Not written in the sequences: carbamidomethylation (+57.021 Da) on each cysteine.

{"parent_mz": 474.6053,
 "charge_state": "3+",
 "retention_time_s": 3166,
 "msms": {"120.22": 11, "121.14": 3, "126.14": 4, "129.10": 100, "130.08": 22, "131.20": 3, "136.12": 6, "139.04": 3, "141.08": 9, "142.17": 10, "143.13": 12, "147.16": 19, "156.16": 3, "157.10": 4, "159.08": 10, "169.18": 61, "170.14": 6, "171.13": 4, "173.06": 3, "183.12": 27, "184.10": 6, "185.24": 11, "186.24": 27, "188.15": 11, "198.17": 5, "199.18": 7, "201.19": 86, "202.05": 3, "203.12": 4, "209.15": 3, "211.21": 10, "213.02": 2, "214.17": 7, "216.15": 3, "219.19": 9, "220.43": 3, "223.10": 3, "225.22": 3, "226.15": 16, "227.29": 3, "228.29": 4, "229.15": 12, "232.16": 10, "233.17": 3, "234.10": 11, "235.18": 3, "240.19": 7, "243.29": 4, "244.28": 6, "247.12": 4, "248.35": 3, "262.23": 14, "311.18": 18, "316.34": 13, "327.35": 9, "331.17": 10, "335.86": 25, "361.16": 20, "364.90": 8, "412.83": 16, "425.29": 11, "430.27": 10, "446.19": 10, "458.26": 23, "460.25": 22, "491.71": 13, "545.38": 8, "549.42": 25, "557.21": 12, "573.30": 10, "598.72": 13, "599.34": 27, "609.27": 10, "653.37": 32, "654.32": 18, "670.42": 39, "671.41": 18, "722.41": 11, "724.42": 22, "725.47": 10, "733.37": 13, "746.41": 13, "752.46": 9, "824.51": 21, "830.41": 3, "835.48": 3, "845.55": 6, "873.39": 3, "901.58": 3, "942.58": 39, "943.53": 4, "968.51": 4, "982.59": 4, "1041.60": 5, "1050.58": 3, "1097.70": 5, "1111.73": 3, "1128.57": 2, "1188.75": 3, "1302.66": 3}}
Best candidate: RPGWVGVPIEGVR (near certain)
Modified residues: none | Molecular formula: C65H104N20O16 | Monoisotopic mass: 1420.7939 Da | Mass error: +0.1 ppm | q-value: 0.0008 | Source protein: Acyl-CoA synthase (MSMEG_5114, A0R2H4)
Labelled peaks:
129.10: a1
156.16: b3++
159.08: Imm-W
226.15: a2
311.18: b3
327.35: b6++
331.17: y3
335.86: y6++
425.29: b8++
460.25: y4
573.30: y5
653.37: b6
670.42: y6
671.41: y6 isotope
752.46: b7
1111.73: y10

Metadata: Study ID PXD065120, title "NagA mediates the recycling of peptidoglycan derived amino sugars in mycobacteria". organism=Mycolicibacterium smegmatis. Recorded for this sample: material: whole cells; medium: Middlebrook 7H9; time: mid-exponential phase (OD600 0.8); genotype: wild type. Peptides were produced with trypsin as the protease. Instrument | Orbitrap Fusion. Fragment m/z values are accurate only to about 0.5.